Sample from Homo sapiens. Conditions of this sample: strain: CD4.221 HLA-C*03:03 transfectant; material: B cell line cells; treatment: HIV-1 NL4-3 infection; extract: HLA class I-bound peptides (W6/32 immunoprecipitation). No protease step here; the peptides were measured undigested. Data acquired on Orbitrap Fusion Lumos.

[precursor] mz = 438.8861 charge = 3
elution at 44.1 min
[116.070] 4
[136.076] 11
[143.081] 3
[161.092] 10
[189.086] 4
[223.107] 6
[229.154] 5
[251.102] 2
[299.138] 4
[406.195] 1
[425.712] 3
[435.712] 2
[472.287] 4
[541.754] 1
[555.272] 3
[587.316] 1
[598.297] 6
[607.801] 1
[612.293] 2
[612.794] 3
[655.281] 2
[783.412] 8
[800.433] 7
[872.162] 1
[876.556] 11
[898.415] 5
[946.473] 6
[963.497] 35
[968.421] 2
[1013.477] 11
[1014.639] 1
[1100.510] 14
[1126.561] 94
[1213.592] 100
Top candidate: TSYYGRDRSPL 99%
Modifications: none
Chemical formula: C57H87N17O19
Theoretical neutral mass: 1313.6364 Da
Matched intensity: 81%
Bond coverage: 7 of 10
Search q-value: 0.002
From protein: RNA-binding protein 4 (RBM4, Q9BWF3)
Residues: 301-311
Organism: Homo sapiens
Neutral mass: 1313.636 Da
Order not fixed by the main ion series: G5-R6, R8-S9, P10-L11
Identified fragments: 1213.592 y10, 1126.561 y9, 963.497 y8, 136.076 Imm-Y, 161.092 a2, 783.412 y7-NH3, 800.433 y7, 598.297 y10-H2O^2+, 946.473 y8-NH3, 223.107 internal SY-CO, 229.154 y2, 472.287 y4, 189.086 b2, 555.272 y9-NH3^2+, 251.102 internal SY, 587.316 y5